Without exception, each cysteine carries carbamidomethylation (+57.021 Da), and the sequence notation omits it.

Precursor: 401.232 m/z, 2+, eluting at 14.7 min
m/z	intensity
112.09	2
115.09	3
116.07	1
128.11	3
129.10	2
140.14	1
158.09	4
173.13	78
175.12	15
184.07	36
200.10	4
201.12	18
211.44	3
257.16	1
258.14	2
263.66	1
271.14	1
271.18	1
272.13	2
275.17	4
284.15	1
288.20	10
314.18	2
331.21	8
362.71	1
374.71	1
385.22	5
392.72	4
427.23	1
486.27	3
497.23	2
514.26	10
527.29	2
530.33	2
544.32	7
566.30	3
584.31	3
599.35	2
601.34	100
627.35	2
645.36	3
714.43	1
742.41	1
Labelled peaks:
175.12,y1
288.20,y2
257.16,b3
385.22,b4
514.26,b5
627.35,b6
158.09,y1-NH3
271.18,y2-NH3
527.29,y4-H2O
584.31,y5-H2O
497.23,b5-NH3
486.27,a5
599.35,a6
392.72,prec-NH3(2+)
112.09,R-NH3 immonium
ID: KAGQELR
Probability: 0.25
Also possible: N[+0.9840]RIAAQK (confidence 0.20); anything else (confidence 0.55)
The fragments do not clearly separate these candidates.
Neutral mass: 800.449 Da

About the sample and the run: The sample: material: paint reconstruction (mock-up). Digestion enzyme: trypsin. The peptide ions were fragmented by HCD.